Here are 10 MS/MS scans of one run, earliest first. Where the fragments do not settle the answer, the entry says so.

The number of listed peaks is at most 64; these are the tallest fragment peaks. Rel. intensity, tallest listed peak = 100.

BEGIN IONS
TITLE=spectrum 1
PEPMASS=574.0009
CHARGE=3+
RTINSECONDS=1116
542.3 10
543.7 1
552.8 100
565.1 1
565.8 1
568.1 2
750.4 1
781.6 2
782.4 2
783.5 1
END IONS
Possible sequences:
- [+229.1629]-M[+15.9949]VDREQLVQK[+229.1629] | 0.60
Measured neutral mass: 1718.981 Da
Peak assignments: no ion series assigned

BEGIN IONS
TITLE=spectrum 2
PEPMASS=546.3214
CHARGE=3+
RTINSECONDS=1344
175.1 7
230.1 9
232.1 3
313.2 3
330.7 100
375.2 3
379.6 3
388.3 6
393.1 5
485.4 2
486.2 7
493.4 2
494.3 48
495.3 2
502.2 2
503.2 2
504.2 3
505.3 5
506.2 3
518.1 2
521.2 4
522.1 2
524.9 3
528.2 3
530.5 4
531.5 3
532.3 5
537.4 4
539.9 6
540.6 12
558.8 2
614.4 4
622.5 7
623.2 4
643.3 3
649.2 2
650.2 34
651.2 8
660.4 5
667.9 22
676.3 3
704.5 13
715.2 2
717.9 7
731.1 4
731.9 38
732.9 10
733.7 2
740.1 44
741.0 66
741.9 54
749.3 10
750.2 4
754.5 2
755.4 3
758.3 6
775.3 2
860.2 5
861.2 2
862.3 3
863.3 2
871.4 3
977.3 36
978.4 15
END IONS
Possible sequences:
- [+229.1629]-YQEVLDK[+229.1629]QR | 0.99
Modified residues: a TMT 6/10/11-plex tag on the N-terminus and a TMT 6/10/11-plex tag on K7
Measured neutral mass: 1635.942 Da
Order not fixed by the main ion series: none
Peak assignments:
- 175.1: y1
- 330.7: y3^2
- 375.2: b4^2
- 388.3: y4^2
- 393.1: b1
- 494.3: y6^2
- 503.2: b2-H2O
- 504.2: b2-NH3
- 521.2: b2
- 522.1: b2 13C
- 540.6: precursor-H2O^3
- 643.3: y3-NH3
- 650.2: b3
- 651.2: b3 13C
- 660.4: y3
- 667.9: b7^2
- 731.9: b8^2
- 749.3: b4
- 750.2: b4 13C
- 775.3: y4
- 862.3: b5
- 863.3: b5 13C
- 977.3: b6
- 978.4: b6 13C

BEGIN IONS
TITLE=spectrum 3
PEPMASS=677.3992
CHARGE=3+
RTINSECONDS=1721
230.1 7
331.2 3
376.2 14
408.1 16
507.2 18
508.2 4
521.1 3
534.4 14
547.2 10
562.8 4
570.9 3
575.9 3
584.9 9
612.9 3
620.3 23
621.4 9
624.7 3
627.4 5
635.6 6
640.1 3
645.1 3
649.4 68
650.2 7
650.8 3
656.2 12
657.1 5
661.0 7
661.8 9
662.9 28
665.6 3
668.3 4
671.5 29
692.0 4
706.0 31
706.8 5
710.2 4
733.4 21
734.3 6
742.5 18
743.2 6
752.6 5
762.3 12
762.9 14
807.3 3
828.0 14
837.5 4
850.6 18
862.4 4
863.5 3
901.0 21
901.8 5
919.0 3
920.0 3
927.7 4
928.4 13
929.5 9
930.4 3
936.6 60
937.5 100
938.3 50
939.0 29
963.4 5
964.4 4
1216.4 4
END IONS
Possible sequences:
- [+229.1629]-TSEYK[+229.1629]TEIIMK[+229.1629] | 0.99
Modified residues: a TMT 6/10/11-plex tag on the N-terminus, a TMT 6/10/11-plex tag on K5 and a TMT 6/10/11-plex tag on K11
Measured neutral mass: 2029.176 Da
Order not fixed by the main ion series: S2-E3
Peak assignments:
- 331.2: b1
- 376.2: y1
- 507.2: y2
- 508.2: y2 13C
- 534.4: b5^2
- 547.2: b3
- 584.9: b6^2
- 620.3: y3
- 621.4: y3 13C
- 649.4: b7^2
- 661.0: y7^2
- 671.5: precursor-H2O^3
- 706.0: b8^2
- 710.2: b4
- 733.4: y4
- 734.3: y4 13C
- 742.5: y8^2
- 762.9: b9^2
- 828.0: b10^2
- 850.6: y10^2
- 862.4: y5
- 863.5: y5 13C
- 963.4: y6
- 964.4: y6 13C

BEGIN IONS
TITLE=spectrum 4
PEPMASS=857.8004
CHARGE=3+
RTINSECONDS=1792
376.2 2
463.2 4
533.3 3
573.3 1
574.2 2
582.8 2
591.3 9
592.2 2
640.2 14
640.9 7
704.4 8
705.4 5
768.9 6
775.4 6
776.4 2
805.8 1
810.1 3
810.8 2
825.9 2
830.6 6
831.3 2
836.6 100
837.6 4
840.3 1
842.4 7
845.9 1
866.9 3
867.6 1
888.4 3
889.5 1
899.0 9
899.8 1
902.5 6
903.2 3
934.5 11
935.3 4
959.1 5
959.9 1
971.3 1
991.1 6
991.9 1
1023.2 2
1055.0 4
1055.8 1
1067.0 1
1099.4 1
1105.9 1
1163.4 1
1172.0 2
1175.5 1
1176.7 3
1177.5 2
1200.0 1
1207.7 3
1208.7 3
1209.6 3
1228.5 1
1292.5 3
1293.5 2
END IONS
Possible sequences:
- [+229.1629]-MSMK[+229.1629]EVDEQM[+15.9949]LAIQSK[+229.1629] | 0.99
Modified residues: a TMT 6/10/11-plex tag on the N-terminus, a TMT 6/10/11-plex tag on K4, oxidation on M10 and a TMT 6/10/11-plex tag on K16
Measured neutral mass: 2570.379 Da
Order not fixed by the main ion series: M1-E5, V6-D7, E8-Q9, S15-K16
Peak assignments:
- 463.2: y2
- 533.3: b5^2
- 591.3: y3
- 592.2: y3 13C
- 640.2: b7^2
- 704.4: y4
- 705.4: y4 13C
- 768.9: b9^2
- 775.4: y5
- 776.4: y5 13C
- 842.4: b10^2
- 888.4: y6
- 889.5: y6 13C
- 899.0: b11^2
- 934.5: b12^2
- 991.1: b13^2
- 1055.0: b14^2
- 1292.5: y9
- 1293.5: y9 13C

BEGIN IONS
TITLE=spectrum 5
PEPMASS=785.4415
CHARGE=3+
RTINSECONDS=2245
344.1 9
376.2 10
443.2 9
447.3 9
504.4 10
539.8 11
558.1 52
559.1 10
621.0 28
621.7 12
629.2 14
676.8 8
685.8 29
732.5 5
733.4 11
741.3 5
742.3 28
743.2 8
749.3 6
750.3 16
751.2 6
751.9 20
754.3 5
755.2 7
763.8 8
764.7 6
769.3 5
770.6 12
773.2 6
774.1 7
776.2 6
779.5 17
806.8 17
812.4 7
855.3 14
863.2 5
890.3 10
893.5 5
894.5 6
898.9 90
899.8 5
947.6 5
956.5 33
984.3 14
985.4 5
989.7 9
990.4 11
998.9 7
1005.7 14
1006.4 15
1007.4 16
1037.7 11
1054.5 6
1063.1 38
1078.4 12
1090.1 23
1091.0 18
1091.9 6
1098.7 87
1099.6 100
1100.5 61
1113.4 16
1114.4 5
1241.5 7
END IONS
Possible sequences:
- [+229.1629]-NVDAILEEYANC[+57.0215]K[+229.1629]K[+229.1629] | 0.99
Modified residues: a TMT 6/10/11-plex tag on the N-terminus, carbamidomethylation on C12, a TMT 6/10/11-plex tag on K13 and a TMT 6/10/11-plex tag on K14
Measured neutral mass: 2353.303 Da
Order not fixed by the main ion series: none
Peak assignments:
- 344.1: b1
- 376.2: y1
- 443.2: b2
- 447.3: y3^2
- 504.4: y4^2
- 539.8: y5^2
- 558.1: b3
- 559.1: b3 13C
- 629.2: b4
- 676.8: y7-H2O^2
- 685.8: y7^2
- 733.4: y2
- 741.3: y8-H2O^2
- 742.3: b5
- 743.2: b5 13C
- 750.3: y8^2
- 779.5: precursor-H2O^3
- 806.8: y9^2
- 855.3: b6
- 863.2: y10^2
- 893.5: y3
- 898.9: y11^2
- 956.5: y12^2
- 984.3: b7
- 985.4: b7 13C
- 990.4: y4-NH3 or b13^2
- 1006.4: y13^2
- 1007.4: y4
- 1078.4: y5
- 1113.4: b8
- 1114.4: b8 13C
- 1241.5: y6

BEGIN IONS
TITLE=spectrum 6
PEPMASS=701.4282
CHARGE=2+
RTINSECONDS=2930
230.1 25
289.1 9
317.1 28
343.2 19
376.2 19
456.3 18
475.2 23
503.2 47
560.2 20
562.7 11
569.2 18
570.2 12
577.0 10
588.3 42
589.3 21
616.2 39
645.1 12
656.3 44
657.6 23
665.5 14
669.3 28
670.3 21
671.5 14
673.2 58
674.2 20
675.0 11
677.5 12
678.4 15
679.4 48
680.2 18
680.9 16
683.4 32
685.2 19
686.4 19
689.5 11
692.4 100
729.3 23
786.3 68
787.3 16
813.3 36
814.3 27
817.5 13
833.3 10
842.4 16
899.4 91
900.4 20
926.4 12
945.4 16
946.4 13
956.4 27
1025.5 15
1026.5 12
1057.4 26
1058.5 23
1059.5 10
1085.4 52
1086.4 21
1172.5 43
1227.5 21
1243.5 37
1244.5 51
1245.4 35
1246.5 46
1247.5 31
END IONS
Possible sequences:
- [+229.1629]-SWGLILGTLGR | 0.99
Modified residues: a TMT 6/10/11-plex tag on the N-terminus
Measured neutral mass: 1400.842 Da
Order not fixed by the main ion series: L6-G7, L9-G10
Peak assignments:
- 289.1: a1
- 317.1: b1
- 475.2: a2
- 503.2: y5 or b2
- 560.2: b3
- 616.2: y6
- 645.1: a4
- 673.2: b4
- 674.2: b4 13C
- 692.4: precursor-H2O^2
- 729.3: y7
- 786.3: b5
- 787.3: b5 13C
- 842.4: y8
- 899.4: y9
- 900.4: y9 13C
- 956.4: b7
- 1057.4: b8
- 1085.4: y10
- 1086.4: y10 13C
- 1227.5: b10

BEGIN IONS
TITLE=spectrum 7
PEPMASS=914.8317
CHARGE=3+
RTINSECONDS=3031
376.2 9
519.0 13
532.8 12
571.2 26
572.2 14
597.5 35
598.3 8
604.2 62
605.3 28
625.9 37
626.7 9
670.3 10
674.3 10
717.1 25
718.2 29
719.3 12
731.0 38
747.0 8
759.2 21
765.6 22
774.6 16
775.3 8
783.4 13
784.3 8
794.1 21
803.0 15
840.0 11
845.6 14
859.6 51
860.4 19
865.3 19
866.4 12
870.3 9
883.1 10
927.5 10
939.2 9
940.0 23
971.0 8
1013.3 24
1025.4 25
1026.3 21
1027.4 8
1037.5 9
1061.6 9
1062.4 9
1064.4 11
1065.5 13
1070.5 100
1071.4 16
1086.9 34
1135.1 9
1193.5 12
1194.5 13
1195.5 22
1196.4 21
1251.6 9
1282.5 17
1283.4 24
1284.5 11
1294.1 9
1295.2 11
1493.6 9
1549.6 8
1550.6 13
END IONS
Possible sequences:
- [+229.1629]-LLDVLSGHEGPISGLC[+57.0215]FNPMK[+229.1629] | 0.99
Modified residues: a TMT 6/10/11-plex tag on the N-terminus, carbamidomethylation on C16 and a TMT 6/10/11-plex tag on K21
Measured neutral mass: 2741.473 Da
Order not fixed by the main ion series: L1-D3, P19-M20
Peak assignments:
- 376.2: y1
- 532.8: b8^2
- 571.2: b3
- 597.5: b9^2
- 604.2: y3
- 605.3: y3 13C
- 625.9: b10^2
- 670.3: b4
- 674.3: b11^2
- 718.2: y4
- 719.3: y4 13C
- 731.0: b12^2
- 747.0: y11^2
- 775.3: y12^2
- 783.4: b5
- 784.3: b5 13C
- 803.0: b14^2
- 840.0: y13^2
- 859.6: b15^2
- 865.3: y5
- 866.4: y5 13C
- 870.3: b6
- 927.5: b7
- 1025.4: y6
- 1064.4: b8
- 1070.5: b18^2
- 1086.9: y18^2
- 1135.1: y19-H2O^2
- 1193.5: b9
- 1195.5: y8
- 1196.4: y8 13C
- 1282.5: y9
- 1549.6: y12

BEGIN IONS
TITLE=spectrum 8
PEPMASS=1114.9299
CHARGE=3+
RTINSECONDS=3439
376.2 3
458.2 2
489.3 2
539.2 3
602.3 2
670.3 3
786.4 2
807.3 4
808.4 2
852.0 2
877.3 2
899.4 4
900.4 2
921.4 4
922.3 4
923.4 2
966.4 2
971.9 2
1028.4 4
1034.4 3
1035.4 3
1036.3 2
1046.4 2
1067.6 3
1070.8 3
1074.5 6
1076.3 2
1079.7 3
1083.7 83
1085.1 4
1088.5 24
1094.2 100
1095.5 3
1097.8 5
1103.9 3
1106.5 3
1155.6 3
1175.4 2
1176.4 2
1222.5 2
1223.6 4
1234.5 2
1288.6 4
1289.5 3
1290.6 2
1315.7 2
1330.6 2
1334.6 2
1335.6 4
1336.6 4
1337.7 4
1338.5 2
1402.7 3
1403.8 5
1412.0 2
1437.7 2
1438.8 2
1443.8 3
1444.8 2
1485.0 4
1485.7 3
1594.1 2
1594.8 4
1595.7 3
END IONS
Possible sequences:
- [+229.1629]-LDNLTLM[+15.9949]EINTSGTFLTQALNHMYK[+229.1629] | 0.99
Modified residues: a TMT 6/10/11-plex tag on the N-terminus, oxidation on M7 and a TMT 6/10/11-plex tag on K25
Measured neutral mass: 3341.768 Da
Order not fixed by the main ion series: L1-D2, N3-T5, M7-E8, N10-T14, F15-L16, T17-A19
Peak assignments:
- 376.2: y1
- 458.2: b2
- 539.2: y2
- 670.3: y3
- 786.4: b5
- 807.3: y4
- 808.4: y4 13C
- 899.4: b6
- 900.4: b6 13C
- 921.4: y5
- 1034.4: y6
- 1035.4: y6 13C
- 1088.5: y7-NH3
- 1175.4: b8
- 1222.5: y19^2
- 1288.6: b9
- 1289.5: b9 13C
- 1334.6: y9
- 1485.7: b11-H2O
- 1594.8: y11
- 1595.7: y11 13C

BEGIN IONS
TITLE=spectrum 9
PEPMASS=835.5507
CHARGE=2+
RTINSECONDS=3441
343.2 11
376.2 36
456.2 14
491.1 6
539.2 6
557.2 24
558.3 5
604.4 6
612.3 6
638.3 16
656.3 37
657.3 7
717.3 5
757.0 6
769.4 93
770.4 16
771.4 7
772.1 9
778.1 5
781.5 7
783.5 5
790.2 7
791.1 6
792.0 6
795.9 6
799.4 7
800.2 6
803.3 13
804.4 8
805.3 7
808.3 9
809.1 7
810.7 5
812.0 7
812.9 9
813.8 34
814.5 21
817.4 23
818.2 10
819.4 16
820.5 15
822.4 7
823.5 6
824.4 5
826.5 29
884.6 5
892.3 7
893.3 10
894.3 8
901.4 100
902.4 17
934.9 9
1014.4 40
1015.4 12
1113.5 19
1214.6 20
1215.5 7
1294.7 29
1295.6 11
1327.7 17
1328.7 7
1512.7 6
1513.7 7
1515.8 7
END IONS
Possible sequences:
- [+229.1629]-LLTVLPSLLDK[+229.1629] | 0.99
Modified residues: a TMT 6/10/11-plex tag on the N-terminus and a TMT 6/10/11-plex tag on K11
Measured neutral mass: 1669.087 Da
Order not fixed by the main ion series: none
Peak assignments:
- 343.2: b1
- 376.2: y1
- 456.2: b2
- 491.1: y2
- 539.2: b3-H2O
- 557.2: b3
- 558.3: b3 13C
- 604.4: y3
- 638.3: b4-H2O
- 656.3: b4
- 657.3: b4 13C
- 717.3: y4
- 769.4: b5
- 770.4: b5 13C
- 804.4: y5
- 826.5: precursor-H2O^2
- 901.4: y6
- 902.4: y6 13C
- 1014.4: y7
- 1015.4: y7 13C
- 1113.5: y8
- 1214.6: y9
- 1215.5: y9 13C
- 1294.7: b10
- 1295.6: b10 13C
- 1327.7: y10
- 1328.7: y10 13C

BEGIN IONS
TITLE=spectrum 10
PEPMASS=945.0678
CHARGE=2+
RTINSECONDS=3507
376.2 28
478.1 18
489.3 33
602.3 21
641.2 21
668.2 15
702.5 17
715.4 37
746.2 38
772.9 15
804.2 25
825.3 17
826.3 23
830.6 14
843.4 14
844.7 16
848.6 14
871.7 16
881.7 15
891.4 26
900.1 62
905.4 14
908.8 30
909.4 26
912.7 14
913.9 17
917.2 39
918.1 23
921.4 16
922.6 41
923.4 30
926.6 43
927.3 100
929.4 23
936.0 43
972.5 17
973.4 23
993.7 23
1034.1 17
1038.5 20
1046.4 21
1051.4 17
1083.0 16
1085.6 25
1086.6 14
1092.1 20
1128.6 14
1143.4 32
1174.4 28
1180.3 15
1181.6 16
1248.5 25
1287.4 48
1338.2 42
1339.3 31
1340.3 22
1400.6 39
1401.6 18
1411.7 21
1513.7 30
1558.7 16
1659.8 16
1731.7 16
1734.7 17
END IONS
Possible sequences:
- [+229.1629]-TFYYLEQLILK[+229.1629] | 0.99
Modified residues: a TMT 6/10/11-plex tag on the N-terminus and a TMT 6/10/11-plex tag on K11
Measured neutral mass: 1888.121 Da
Order not fixed by the main ion series: none
Peak assignments:
- 376.2: y1
- 478.1: b2
- 489.3: y2
- 602.3: y3
- 641.2: b3
- 715.4: y4
- 804.2: b4
- 826.3: y5-NH3
- 843.4: y5
- 917.2: b5
- 918.1: b5 13C
- 936.0: precursor-H2O^2
- 972.5: y6
- 1046.4: b6
- 1085.6: y7
- 1086.6: y7 13C
- 1174.4: b7
- 1248.5: y8
- 1287.4: b8
- 1400.6: b9
- 1401.6: b9 13C
- 1411.7: y9
- 1513.7: b10
- 1558.7: y10

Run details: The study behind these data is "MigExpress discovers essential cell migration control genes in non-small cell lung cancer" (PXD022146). Taxon: Homo sapiens. Enzyme used for proteolysis: trypsin. How were the spectra acquired? On Orbitrap Fusion Lumos, using CID. Fragments were measured at unit resolution, so match them within 0.5 m/z.